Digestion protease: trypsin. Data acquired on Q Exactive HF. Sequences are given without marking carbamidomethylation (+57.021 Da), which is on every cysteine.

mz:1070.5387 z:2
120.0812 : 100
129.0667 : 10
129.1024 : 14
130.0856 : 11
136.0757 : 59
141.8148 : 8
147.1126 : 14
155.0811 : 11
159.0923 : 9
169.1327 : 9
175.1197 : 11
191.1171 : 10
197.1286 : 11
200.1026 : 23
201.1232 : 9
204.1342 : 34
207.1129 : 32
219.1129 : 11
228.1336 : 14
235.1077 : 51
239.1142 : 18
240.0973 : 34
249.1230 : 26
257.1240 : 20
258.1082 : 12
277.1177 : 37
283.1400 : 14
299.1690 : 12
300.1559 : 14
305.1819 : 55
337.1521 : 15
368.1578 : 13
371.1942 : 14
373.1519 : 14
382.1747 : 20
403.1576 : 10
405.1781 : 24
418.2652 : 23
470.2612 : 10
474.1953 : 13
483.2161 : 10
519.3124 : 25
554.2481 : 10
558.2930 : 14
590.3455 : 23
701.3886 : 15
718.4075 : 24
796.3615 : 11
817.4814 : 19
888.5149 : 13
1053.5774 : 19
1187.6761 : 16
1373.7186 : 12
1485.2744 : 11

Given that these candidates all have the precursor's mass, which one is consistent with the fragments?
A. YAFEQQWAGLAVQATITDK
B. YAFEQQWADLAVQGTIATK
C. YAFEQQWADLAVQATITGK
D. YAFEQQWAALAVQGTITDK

(C)
Totals of matched b and y ions: 5 for A, 9 for B, 11 for C and 5 for D.

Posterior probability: 0.99
Ions assigned:
120.0812 → imm. F
129.1024 → y1-H2O
130.0856 → y1-NH3
136.0757 → imm. Y
147.1126 → y1
159.0923 → imm. W
191.1171 → internal AF-CO
200.1026 → internal QA
204.1342 → y2
207.1129 → a2
219.1129 → internal AF
228.1336 → internal VQ
235.1077 → b2
240.0973 → internal EQ-H2O
249.1230 → internal FE-CO
257.1240 → internal QQ
258.1082 → internal EQ
277.1177 → internal FE
299.1690 → internal AVQ
300.1559 → internal ADL
305.1819 → y3
371.1942 → internal ADLA
373.1519 → internal WAD
382.1747 → b3
405.1781 → internal FEQ
418.2652 → y4
519.3124 → y5
590.3455 → y6
701.3886 → y7-NH3
718.4075 → y7
817.4814 → y8
888.5149 → y9